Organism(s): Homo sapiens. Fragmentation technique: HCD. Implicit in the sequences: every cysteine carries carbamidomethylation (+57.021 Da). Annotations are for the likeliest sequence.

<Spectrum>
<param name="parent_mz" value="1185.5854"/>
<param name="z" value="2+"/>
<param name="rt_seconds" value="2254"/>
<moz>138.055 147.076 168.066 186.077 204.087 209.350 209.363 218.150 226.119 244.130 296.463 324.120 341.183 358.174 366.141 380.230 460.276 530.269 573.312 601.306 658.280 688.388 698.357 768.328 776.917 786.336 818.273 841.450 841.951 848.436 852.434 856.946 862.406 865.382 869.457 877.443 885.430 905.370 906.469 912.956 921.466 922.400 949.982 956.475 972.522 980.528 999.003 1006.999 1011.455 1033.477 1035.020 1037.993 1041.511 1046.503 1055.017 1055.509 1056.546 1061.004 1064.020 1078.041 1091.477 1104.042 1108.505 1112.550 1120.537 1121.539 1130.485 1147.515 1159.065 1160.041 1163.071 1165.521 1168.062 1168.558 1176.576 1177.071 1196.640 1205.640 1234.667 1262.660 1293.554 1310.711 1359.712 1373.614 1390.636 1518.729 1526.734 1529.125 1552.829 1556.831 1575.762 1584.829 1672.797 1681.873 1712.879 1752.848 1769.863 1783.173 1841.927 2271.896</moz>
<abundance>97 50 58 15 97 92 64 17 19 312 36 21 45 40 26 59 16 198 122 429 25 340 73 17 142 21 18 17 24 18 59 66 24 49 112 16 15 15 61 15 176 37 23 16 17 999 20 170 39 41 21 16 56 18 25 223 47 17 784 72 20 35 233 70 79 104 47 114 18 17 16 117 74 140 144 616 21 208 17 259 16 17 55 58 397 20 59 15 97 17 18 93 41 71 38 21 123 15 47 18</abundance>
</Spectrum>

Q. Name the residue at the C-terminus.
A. Glutamine (Q).

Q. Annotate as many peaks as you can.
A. {"y1": 147.08, "y2-H2O": 226.12, "y2": 244.13, "y3": 358.17, "internal PPGK": 380.23, "b5": 530.27, "a6": 573.31, "b6": 601.31, "y6": 658.28, "b7": 698.36, "y7-H2O": 768.33, "y7": 786.34, "b17-NH3++": 848.44, "b9": 852.43, "b17++": 856.95, "y17++": 885.43, "b18-NH3++": 912.96, "b18++": 921.47, "b19++": 949.98, "b10": 980.53, "y19++": 999.00, "b20++": 1007.00, "y9": 1011.46, "b21-H2O++": 1055.02, "b21-NH3++": 1055.51, "b21++": 1064.02, "y21++": 1078.04, "y10-NH3": 1091.48, "b22-NH3++": 1104.04, "y10": 1108.51, "b22++": 1112.55, "y11-H2O": 1147.52, "y11": 1165.52, "parent-H2O++": 1176.58, "parent-NH3++": 1177.07, "b12": 1205.64, "a13": 1234.67, "b13": 1262.66, "b14": 1359.71, "y13-NH3": 1373.61, "y13": 1390.64, "y14": 1518.73, "a16": 1556.83, "y15": 1575.76, "b16": 1584.83, "y16": 1672.80, "b17": 1712.88, "y17-NH3": 1752.85, "y17": 1769.86, "b18": 1841.93}

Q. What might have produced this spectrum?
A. SQSARAPPGKPQGPPQQEGNNPQ
Reliability: near certain, 99%

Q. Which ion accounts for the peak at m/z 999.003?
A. At m/z 999.003 the ion is y19++, which denotes the last 19 residues (RAPPGKPQGPPQQEGNNPQ), charge 2+.

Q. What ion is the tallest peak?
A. Assignment for m/z 980.528: b10, i.e. the first 10 residues (SQSARAPPGK), charge 1+.